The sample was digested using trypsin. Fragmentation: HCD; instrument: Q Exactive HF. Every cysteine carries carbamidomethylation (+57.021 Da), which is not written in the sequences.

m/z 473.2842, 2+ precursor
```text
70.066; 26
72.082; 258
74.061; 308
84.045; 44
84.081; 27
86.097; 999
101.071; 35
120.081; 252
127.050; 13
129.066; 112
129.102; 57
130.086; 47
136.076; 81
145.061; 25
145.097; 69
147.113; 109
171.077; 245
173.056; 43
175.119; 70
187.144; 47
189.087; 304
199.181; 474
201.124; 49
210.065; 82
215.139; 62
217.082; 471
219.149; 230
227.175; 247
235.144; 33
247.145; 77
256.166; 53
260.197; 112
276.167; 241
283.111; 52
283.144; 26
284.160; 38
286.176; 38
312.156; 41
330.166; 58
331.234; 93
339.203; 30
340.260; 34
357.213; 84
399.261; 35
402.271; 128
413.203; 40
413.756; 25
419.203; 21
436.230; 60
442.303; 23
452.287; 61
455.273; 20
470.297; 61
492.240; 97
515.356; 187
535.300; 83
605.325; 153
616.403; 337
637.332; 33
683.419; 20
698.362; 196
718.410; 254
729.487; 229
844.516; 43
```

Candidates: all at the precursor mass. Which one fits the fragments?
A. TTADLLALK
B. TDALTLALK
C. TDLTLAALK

TDLTLAALK, choice C. The matched b and y ions number 4 for A, 6 for B and 10 for C.

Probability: 99%
Peak labels:
86.10,imm(L/I)
217.08,b2
616.40,y6
74.06,a1
189.09,a2
729.49,y7
515.36,y5
402.27,y4
260.20,y2
147.11,y1
331.23,y3
357.21,internal-TLAA
215.14,internal-LT
330.17,b3
129.10,y1-H2O
256.17,internal-LAA
130.09,y1-NH3
187.14,internal-LT-CO
844.52,y8
312.16,b3-H2O
413.20,b4-H2O
286.18,internal-TLA
399.26,internal-LTLA
84.08,imm(K-NH3)
413.76,y8-H2O++
Likely co-fragmented peptide: LILLTDTR/2 at m/z 472.79, with y1 175.12, b2 227.18, y2 276.17, b3 340.26, y4 492.24, y5 605.33, y6 718.41